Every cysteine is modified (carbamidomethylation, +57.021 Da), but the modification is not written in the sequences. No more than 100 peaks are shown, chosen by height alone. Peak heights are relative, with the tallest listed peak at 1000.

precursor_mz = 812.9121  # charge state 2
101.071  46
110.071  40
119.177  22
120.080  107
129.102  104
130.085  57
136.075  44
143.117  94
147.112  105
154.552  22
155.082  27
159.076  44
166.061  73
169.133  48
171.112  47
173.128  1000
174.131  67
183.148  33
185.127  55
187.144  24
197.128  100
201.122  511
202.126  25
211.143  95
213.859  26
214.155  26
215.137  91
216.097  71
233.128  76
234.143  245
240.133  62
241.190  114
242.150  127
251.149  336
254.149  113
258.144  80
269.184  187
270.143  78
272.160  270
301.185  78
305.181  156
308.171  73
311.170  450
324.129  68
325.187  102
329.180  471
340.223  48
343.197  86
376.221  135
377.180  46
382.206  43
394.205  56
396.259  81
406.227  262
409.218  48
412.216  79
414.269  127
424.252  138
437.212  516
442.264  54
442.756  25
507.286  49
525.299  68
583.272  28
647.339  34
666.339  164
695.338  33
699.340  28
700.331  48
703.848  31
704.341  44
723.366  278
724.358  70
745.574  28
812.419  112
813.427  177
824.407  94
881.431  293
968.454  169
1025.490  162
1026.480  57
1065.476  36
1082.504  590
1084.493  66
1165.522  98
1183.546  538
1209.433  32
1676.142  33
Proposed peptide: SIAGLTGGSGTGPYTASK (confidence 0.99)
Modifications: none | Elemental formula: C69H113N19O26 | Precursor mass error: -0.5 ppm | Share of listed intensity explained: 67% | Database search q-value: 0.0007 | Termini: one end was not made by the enzyme
Peak identities: a2 at 173.128; y12 at 1082.504; y13 at 1183.546; b2 at 201.122; b4 at 329.180; b4-18 at 311.170; y9 at 881.431; y7 at 723.366; b3 at 272.160; y4 at 406.227; y2 at 234.143; y10 at 968.454; y6 at 666.339; y11 at 1025.490; y3 at 305.181; b5-18 at 424.252; int(IAG) at 242.150; a5 at 414.269; b3-18 at 254.149; y1 at 147.112; y1-18 at 129.102; int(LT-18) at 197.128; int(GL-28) at 143.117; y8 at 824.407; int(LT) at 215.137; int(AGLT) at 343.197; a4 at 301.185; int(TGG) at 216.097; b6-18 at 525.299; a2 isotope at 174.131; y1-17 at 130.085; int(IA) at 185.127; b5 at 442.264; int(GL) at 171.112; imm(Y) at 136.075; y16-17(2+) at 704.341; int(TG) at 159.076; y12-17 at 1065.476; y16-18(2+) at 703.848; y13-18(2+) at 583.272; int(GP) at 155.082; b2 isotope at 202.126; int(LT-28) at 187.144

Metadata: enzyme=trypsin. The data come from Q Exactive. Where isotope peaks gave a fragment's charge, it was converted to its singly charged m/z.